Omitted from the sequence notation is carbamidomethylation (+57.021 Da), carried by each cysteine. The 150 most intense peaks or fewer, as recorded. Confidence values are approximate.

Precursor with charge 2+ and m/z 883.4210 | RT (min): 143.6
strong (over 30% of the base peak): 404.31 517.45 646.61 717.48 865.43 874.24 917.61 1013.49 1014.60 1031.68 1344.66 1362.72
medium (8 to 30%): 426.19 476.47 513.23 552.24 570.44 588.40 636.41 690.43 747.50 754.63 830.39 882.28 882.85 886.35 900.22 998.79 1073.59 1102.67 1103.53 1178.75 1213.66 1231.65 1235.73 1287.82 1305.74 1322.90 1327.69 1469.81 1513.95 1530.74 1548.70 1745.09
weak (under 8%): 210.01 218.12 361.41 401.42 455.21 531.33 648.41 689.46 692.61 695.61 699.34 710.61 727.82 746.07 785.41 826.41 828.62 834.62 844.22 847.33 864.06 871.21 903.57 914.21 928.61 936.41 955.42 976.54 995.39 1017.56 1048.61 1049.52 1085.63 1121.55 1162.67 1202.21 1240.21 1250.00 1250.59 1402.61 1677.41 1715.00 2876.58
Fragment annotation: 218.12 y2 | 404.31 y3 | 426.19 b4-H2O | 513.23 b5-H2O | 517.45 y4 | 531.33 b5 | 570.44 b6-H2O | 588.40 b6 | 646.61 y5 | 699.34 y6-H2O | 710.61 y13-H2O^2 | 717.48 y6 | 746.07 y14-H2O^2 | 830.39 y7 | 874.24 prec-H2O^2 | 917.61 y8 | 936.41 b9 | 1014.60 y9-NH3 | 1031.68 y9 | 1049.52 b10 | 1102.67 b11-H2O | 1178.75 y10 | 1231.65 b12-H2O | 1235.73 y11 | 1305.74 y12-NH3 | 1322.90 y12 | 1344.66 b13-H2O | 1362.72 b13 | 1530.74 b14-H2O | 1548.70 b14
First choice: EQADSGFNSIAEIWAK 99%
Modified residues: none | Calculated mass: 1764.8319 Da | Mass error: -2.5 ppm | Bond coverage: 11 of 15 | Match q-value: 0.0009 | Protein match: Uncharacterized protein (dnl_24960, A0A975GGF0) | Location: 25-40 | Organism: Desulfonema limicola | Neutral mass: 1764.827 Da | Order not shown by the fragments: E1-D4, A15-K16

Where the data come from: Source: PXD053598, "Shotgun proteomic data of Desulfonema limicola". Sampled organism(s): Desulfonema limicola str. Jadebusen. Conditions of this sample: strain: Jadebusen; material: cells; extract: whole-cell urea/thiourea lysate, tryptic in-solution digest (shotgun). Digestion was done with trypsin. Data acquired on Bruker Daltonics amaZon series. Fragment m/z values are accurate only to about 0.5.